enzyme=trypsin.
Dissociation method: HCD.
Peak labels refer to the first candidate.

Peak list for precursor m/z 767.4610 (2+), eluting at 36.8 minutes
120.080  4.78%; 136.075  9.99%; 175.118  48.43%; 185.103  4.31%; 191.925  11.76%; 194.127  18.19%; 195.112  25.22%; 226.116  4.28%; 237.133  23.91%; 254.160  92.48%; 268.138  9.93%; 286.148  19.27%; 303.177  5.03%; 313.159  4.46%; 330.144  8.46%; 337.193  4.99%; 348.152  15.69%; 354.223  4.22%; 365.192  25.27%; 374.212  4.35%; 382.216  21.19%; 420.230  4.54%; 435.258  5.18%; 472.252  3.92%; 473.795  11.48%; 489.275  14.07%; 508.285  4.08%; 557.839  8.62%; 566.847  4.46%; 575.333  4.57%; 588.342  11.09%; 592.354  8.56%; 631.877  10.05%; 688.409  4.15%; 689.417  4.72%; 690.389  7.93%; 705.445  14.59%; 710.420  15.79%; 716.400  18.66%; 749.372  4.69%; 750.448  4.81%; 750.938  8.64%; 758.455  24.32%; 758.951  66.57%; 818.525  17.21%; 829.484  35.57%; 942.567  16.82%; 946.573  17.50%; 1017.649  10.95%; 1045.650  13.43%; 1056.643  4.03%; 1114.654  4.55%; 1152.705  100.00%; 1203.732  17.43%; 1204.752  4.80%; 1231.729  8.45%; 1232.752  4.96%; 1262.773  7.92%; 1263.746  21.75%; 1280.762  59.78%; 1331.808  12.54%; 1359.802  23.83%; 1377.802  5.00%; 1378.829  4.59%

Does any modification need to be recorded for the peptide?
Negative.

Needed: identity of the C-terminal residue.
It is arginine (R).

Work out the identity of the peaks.
175.12 y1; 226.12 QP internal; 237.13 b2-17; 254.16 b2; 286.15 y2-17; 303.18 y2; 354.22 a3; 365.19 b3-17; 382.22 b3; 472.25 y4-17; 473.80 b8^2; 489.28 y4; 557.84 b10-18^2; 566.85 b10^2; 575.33 b5-17; 588.34 y5; 592.35 b5; 631.88 y11-18^2; 688.41 b6-17; 710.42 y12-17^2; 716.40 y6; 758.46 p-18^2; 758.95 p-17^2; 818.53 b7; 829.48 y7; 942.57 y8; 946.57 b8; 1017.65 a9; 1045.65 b9; 1114.65 b10-18; 1152.71 y10; 1263.75 y11-17; 1280.76 y11; 1331.81 a12; 1359.80 b12

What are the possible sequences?
PRQPLLLQVSVQR
Confidence: 0.99

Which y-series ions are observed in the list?
y1, y2, y4, y5, y6, y7, y8, y10 and y11.

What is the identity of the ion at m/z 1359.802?
m/z 1359.802 is assigned as b12, that is, the first 12 residues (PRQPLLLQVSVQ), charge 1+.

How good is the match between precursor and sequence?
The calculated value is m/z 767.4648, and the resulting error is -5.0 ppm.